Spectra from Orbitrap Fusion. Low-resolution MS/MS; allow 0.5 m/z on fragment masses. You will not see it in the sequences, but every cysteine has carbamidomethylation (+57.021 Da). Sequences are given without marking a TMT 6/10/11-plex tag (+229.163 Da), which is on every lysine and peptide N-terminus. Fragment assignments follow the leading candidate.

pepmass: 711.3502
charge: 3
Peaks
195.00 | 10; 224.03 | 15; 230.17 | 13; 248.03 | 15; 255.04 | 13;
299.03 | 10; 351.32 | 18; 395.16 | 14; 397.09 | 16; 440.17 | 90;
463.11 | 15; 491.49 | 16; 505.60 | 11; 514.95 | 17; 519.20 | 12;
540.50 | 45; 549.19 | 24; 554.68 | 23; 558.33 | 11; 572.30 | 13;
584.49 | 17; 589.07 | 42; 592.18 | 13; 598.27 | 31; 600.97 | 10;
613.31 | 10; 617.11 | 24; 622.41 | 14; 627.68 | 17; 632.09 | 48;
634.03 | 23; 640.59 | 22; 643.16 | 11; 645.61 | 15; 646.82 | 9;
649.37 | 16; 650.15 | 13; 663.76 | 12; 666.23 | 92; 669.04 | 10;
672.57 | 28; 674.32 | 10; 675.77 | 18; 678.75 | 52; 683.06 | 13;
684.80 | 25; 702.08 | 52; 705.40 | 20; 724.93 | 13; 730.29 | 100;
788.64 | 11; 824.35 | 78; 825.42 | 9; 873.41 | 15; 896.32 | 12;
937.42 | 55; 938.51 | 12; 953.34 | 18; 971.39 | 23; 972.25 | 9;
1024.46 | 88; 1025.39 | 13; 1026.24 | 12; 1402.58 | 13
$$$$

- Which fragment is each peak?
  440.17 [y4], 666.23 [y6], 824.35 [y8], 937.42 [y9], 1024.46 [y10], 1402.58 [y14], 702.08 [y14²⁺], 397.09 [b1], 617.11 [b3], 730.29 [b4], 971.39 [b7], 554.68 [b8²⁺], 598.27 [b9²⁺], 255.04 [y2-NH3], 572.30 [y11-H2O²⁺], 519.20 [b3-H3PO4], 896.32 [b6-H2O], 873.41 [b7-H3PO4], 953.34 [b7-H2O], 549.19 [b9-H3PO4²⁺], 674.32 [b11-H2O²⁺], 684.80 [b12-H3PO4²⁺], 724.93 [b12-H2O²⁺], 589.07 [a3 or b9-H2O²⁺], 678.75 [precursor-H3PO4³⁺], 705.40 [precursor-H2O³⁺], 825.42 [y8+i], 938.51 [y9+i], 972.25 [b7+i], 1025.39 [y10+i]

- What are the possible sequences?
  S(ph)GYIPSGHSLGTPEPAPR (secure, 99%)